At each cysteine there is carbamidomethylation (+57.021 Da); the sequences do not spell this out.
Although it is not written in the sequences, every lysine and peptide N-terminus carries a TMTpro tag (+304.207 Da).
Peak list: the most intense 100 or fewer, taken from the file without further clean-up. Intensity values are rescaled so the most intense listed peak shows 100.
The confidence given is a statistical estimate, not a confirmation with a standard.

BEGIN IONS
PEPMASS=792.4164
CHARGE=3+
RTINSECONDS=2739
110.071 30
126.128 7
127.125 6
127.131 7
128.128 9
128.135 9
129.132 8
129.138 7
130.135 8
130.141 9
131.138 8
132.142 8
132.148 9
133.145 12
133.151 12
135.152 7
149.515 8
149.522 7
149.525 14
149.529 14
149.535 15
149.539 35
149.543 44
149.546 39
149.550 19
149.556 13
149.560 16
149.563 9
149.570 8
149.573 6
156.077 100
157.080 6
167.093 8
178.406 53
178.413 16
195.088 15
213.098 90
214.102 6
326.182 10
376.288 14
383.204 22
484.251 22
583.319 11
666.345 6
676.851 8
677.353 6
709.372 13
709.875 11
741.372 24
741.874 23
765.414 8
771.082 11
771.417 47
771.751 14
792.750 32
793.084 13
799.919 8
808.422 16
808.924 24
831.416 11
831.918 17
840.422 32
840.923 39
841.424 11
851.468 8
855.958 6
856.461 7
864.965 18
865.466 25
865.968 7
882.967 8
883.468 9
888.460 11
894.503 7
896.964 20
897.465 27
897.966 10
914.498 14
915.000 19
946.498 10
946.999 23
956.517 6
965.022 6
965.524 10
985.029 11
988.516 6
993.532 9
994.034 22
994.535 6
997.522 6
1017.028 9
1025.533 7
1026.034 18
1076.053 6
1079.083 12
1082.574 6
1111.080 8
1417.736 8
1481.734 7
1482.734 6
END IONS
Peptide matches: {"VM(ox)DRPGNYVEPTIVTGLGH": "secure"}
Chemical formula: C98[13C]7H168N26[15N]2O32S; Calculated mass: 2374.2276 Da; From protein: Alpha-aminoadipic semialdehyde dehydrogenase (ALDH7A1, P49419); Position in protein: 401-419; Organism: Homo sapiens; Observed mass: 2374.227 Da; Peptide ends: one end was not made by the enzyme; Order not shown by the fragments: V1-D3, R4-V9, P11-T12
Fragment annotation: 110.071: imm(H), 126.128: tag reporter, 127.125: tag reporter, 127.131: tag reporter, 128.128: tag reporter, 128.135: tag reporter, 129.132: tag reporter, 129.138: tag reporter, 130.135: tag reporter, 130.141: tag reporter, 131.138: tag reporter, 132.142: tag reporter, 132.148: tag reporter, 133.145: tag reporter, 133.151: tag reporter, 135.152: tag reporter, 156.077: y1, 157.080: y1 isotope, 195.088: y2-H2O, 213.098: y2, 214.102: y2 isotope, 326.182: y3, 376.288: a1, 383.204: y4, 484.251: y5, 583.319: y6, 666.345: b3, 676.851: b9++, 677.353: b9++ isotope, 741.372: b10++, 741.874: b10++ isotope, 771.082: precursor-CH4SO+++, 831.416: b12-H2O++, 831.918: b12-H2O++ isotope, 840.422: b12++, 840.923: b12++ isotope, 841.424: b12++ 2nd isotope, 894.503: y9, 896.964: b13++, 897.465: b13++ isotope, 897.966: b13++ 2nd isotope, 946.498: b14++, 946.999: b14++ isotope, 988.516: b15-NH3++, 1017.028: b16-NH3++, 1025.533: b16++, 1417.736: b10-CH4SO, 1481.734: b10, 1482.734: b10 isotope

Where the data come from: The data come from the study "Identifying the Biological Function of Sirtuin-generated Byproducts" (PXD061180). Sample from Homo sapiens. Sample conditions: strain: HCT116; material: cell lysate; extract: soluble fraction after 48-58 °C heat gradient; multiplexed treatments: water control, O-acetyl-ADP-ribose, ADP-ribose, nicotinamide, NAD, AMP (1 mM each). The proteins had been digested by trypsin. Tandem mass spectra were obtained on Orbitrap Fusion Lumos by means of HCD fragmentation.